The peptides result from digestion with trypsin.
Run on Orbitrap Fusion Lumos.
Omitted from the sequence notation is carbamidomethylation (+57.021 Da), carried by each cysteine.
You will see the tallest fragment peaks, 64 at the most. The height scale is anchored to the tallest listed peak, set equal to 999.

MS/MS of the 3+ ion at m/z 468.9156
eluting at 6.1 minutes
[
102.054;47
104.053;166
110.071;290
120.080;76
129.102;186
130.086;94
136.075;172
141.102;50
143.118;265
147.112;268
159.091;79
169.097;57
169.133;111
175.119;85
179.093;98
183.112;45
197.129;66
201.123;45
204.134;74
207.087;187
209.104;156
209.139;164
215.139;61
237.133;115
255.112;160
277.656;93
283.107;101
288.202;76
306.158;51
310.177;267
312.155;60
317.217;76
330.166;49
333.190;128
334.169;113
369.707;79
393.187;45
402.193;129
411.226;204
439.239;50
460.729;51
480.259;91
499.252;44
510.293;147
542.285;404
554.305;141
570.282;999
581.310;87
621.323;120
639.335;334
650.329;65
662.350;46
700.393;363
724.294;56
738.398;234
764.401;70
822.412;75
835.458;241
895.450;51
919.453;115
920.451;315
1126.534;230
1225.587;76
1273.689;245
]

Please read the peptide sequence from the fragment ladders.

Given a precursor m/z of 468.9156 and a charge of 3+, the neutral mass equals 1403.725 Da.

y ladder from the C-terminus, baseline water + proton = 19.018:
y1 147.112: +128.094 = K
y2 310.177: +163.065 = Y
y3 411.226: +101.049 = T
y4 510.293: +99.067 = V
y5 639.335: +129.042 = E
y6 738.398: +99.063 = V
y7 835.458: +97.060 = P
y? 1273.689: +438.231 = residues left unassigned
How far from the last y ion to MH+? 131.04 = M

For the b series, read from the N-terminus and start from a proton (1.007):
b? 402.193: +401.186 = residues left unassigned
b? 499.252: +97.059 = P
b? 570.282: +71.030 = A
b? 895.450: +325.168 = residues left unassigned

Given the precursor mass, the b ion at 402.193 and the y ion at 1273.689 break bonds that are 270.14 apart: a gap that could be N + R

What the steps support is M{270.14}PAPVEVTYK; they leave the rest open.

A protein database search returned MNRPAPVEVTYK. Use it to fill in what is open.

- NR: calculated 270.144, observed 270.14
Whole peptide: calculated 1403.723 Da, measured 1403.725.

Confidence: 0.99
Fragment assignments: 102.05: imm. E; 104.05: imm. M; 129.10: y1-H2O; 130.09: y1-NH3; 136.08: imm. Y; 141.10: internal-PA-CO; 147.11: y1; 169.10: internal-PA; 169.13: internal-PV-CO; 183.11: internal-VT-H2O; 197.13: internal-PV; 201.12: internal-VT; 310.18: y2; 312.16: internal-EVT-H2O; 330.17: internal-EVT; 334.17: b6(2+); 369.71: y6(2+); 402.19: b3; 411.23: y3; 439.24: internal-NRPA; 499.25: b4; 510.29: y4; 542.29: a5; 570.28: b5; 621.32: y5-H2O; 639.34: y5; 738.40: y6; 835.46: y7; 895.45: b8; 1273.69: y11